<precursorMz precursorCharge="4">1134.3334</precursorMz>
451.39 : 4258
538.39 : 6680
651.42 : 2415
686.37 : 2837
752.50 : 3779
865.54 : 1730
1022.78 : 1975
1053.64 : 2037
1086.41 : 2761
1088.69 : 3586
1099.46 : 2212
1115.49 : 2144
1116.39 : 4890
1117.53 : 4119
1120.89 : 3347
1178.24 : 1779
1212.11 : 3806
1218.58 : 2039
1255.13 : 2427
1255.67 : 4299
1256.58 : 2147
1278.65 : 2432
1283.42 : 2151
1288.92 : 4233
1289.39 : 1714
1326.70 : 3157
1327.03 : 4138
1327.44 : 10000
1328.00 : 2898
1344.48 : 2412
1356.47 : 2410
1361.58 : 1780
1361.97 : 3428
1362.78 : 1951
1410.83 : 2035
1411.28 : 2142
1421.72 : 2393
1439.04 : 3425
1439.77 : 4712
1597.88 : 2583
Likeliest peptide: (+304.21)-VDNALQSGN(+0.98)SQESVTEQDSK(+304.21)DSTYSLSSTLTLSK(+304.21) isolated at M+1 - very low, 35%; (+304.21)-VDNALQSGNSQ(+0.98)ESVTEQDSK(+304.21)DSTYSLSSTLTLSK(+304.21) isolated at M+1 - very low, 10%
Assigned peaks under the best match:
| m/z | ion |
|---|---|
| 538.39 | y2 |
| 451.39 | y1 |
| 752.50 | y4 |
| 686.37 | b4-H2O |
| 651.42 | y3 |
| 1421.72 | b21++ |
| 1053.64 | y7 |
| 865.54 | y5 |

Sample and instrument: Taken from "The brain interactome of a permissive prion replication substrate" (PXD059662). Organism of origin: Mus musculus. The sample: material: brain; treatment: in vivo formaldehyde crosslinking (transcardiac perfusion); extract: anti-PrP immunoprecipitation eluate (HuM-D18 Fab), tryptic peptides. Digestion was done with trypsin. The measurements used Orbitrap Fusion as the mass spectrometer and CID for fragmentation. MS2 resolution: low (0.5 m/z tolerance).